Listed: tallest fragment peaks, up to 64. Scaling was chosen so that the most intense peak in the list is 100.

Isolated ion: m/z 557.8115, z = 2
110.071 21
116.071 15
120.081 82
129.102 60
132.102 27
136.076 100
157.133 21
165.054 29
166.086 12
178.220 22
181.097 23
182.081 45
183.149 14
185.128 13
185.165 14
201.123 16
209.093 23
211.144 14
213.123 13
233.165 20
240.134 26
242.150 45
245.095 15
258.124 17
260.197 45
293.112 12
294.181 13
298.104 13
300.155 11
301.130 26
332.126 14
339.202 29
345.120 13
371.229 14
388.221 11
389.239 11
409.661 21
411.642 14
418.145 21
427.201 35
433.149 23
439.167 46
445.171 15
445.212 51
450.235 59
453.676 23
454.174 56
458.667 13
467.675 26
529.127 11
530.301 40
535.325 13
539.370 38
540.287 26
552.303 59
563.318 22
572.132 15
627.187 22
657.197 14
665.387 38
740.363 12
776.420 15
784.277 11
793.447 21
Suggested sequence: [Gln->pyro-Glu]-QPIQIYEKI (0.99)
PTMs: cyclisation to pyroglutamate on the N-terminus | Calculated mass: 1113.6070 Da | Bond coverage: 7 of 8 | Measured neutral mass: 1113.608 Da
Identified fragments:
110.071 21 unassigned
116.071 15 unassigned
120.081 82 unassigned
129.102 60 unassigned
132.102 27 y1
136.076 100 imm Y
157.133 21 unassigned
165.054 29 unassigned
166.086 12 unassigned
178.220 22 unassigned
181.097 23 a2
182.081 45 unassigned
183.149 14 unassigned
185.128 13 unassigned
185.165 14 unassigned
201.123 16 unassigned
209.093 23 b2
211.144 14 unassigned
213.123 13 unassigned
233.165 20 unassigned
240.134 26 unassigned
242.150 45 unassigned
245.095 15 unassigned
258.124 17 unassigned
260.197 45 y2
293.112 12 unassigned
294.181 13 a3
298.104 13 unassigned
300.155 11 unassigned
301.130 26 unassigned
332.126 14 unassigned
339.202 29 internal PIQ
345.120 13 unassigned
371.229 14 y3-18
388.221 11 y6-18^2+
389.239 11 y3
409.661 21 unassigned
411.642 14 unassigned
418.145 21 unassigned
427.201 35 unassigned
433.149 23 unassigned
439.167 46 unassigned
445.171 15 unassigned
445.212 51 unassigned
450.235 59 b4
453.676 23 unassigned
454.174 56 unassigned
458.667 13 unassigned
467.675 26 unassigned
529.127 11 unassigned
530.301 40 unassigned
535.325 13 a5
539.370 38 unassigned
540.287 26 unassigned
552.303 59 y4
563.318 22 b5
572.132 15 unassigned
627.187 22 unassigned
657.197 14 unassigned
665.387 38 y5
740.363 12 unassigned
776.420 15 y6-17
784.277 11 unassigned
793.447 21 y6

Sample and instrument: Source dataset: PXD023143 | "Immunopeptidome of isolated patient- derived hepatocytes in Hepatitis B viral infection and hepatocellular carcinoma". The sample analysed here came from Homo sapiens. Experimental condition: extract: HLA-I bound peptides (immunoprecipitation). Data were acquired on peptides that had not been treated with a protease. Which instrument and fragmentation? Orbitrap Fusion Lumos and HCD.